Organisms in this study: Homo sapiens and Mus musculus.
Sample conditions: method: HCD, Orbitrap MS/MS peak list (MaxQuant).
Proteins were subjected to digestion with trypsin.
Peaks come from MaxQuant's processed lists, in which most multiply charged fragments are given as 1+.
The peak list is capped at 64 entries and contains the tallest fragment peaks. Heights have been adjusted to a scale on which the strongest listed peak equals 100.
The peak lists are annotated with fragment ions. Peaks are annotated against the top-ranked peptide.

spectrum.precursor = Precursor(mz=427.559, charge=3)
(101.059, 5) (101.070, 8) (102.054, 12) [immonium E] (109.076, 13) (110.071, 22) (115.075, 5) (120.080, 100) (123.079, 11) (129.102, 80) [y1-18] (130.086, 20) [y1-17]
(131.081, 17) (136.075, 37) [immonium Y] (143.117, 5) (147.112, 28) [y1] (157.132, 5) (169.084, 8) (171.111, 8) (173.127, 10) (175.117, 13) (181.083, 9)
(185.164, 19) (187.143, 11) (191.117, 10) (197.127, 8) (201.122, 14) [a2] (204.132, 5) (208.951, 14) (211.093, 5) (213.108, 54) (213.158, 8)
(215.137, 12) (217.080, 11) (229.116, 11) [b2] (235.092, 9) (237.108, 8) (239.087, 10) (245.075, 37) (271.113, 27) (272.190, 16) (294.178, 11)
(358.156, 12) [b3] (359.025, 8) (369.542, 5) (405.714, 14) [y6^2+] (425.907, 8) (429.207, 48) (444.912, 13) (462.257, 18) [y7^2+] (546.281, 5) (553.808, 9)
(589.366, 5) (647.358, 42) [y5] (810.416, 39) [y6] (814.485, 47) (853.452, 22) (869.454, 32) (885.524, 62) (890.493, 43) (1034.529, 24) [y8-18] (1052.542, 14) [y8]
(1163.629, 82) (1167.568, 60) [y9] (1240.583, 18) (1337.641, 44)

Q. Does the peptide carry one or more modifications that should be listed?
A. Negative.

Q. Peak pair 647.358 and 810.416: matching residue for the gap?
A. Gap: 163.058 | Match: tyrosine (Y) | Residue mass: 163.063

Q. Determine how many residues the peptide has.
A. It contains 10 residues.

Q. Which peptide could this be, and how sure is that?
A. LDELYGTWRK, probability 99%

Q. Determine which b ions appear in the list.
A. b2 and b3.

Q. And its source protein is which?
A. Large ribosomal subunit protein uL4 (RPL4, P36578, Homo sapiens), residues 260 to 269; it is shared, with other genes numbering 1.